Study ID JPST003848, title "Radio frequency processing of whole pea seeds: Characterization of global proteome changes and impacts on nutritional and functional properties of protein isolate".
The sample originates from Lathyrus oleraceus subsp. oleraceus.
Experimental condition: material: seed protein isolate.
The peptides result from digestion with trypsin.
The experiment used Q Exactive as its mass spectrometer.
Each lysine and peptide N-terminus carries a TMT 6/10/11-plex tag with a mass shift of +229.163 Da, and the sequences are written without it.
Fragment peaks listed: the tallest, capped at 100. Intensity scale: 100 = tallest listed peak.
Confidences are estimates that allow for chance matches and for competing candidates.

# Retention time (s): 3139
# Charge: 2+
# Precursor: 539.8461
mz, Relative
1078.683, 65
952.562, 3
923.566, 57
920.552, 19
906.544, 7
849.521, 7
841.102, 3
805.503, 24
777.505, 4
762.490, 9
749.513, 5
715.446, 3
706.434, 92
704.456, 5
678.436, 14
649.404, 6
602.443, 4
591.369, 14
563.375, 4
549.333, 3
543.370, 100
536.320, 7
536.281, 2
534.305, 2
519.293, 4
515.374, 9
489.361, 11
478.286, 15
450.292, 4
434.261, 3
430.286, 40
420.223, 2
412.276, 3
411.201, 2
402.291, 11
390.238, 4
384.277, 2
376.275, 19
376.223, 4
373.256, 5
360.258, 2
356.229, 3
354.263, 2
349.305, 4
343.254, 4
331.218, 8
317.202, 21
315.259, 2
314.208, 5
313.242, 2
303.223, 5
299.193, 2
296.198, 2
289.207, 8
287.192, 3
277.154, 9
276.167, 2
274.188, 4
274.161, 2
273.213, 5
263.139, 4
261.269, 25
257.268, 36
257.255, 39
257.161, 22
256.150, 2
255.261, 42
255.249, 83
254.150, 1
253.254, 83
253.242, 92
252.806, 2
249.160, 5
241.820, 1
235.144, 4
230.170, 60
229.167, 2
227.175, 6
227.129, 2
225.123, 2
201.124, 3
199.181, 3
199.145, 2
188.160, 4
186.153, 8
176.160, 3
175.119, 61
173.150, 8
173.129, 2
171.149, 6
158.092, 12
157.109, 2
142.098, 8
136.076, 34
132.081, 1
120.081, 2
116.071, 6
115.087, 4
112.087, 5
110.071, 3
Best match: SLITLFR
Confidence in the match: less likely
Runners-up: SLLTIFR (less likely)
Fragment matches for the leading candidate: immonium R-NH3 (112.09) | immonium F (120.08) | y1-H2O (157.11) | y1-NH3 (158.09) | y1 (175.12) | cleaved tag (230.17) | a1 (289.21) | b1 (317.20) | a2 (402.29) | b2-H2O (412.28) | b2 (430.29) | a3 (515.37) | y4-NH3 (519.29) | y4 (536.32) | b3 (543.37) | y5 (649.40) | y6 (762.49) | parent (1078.68)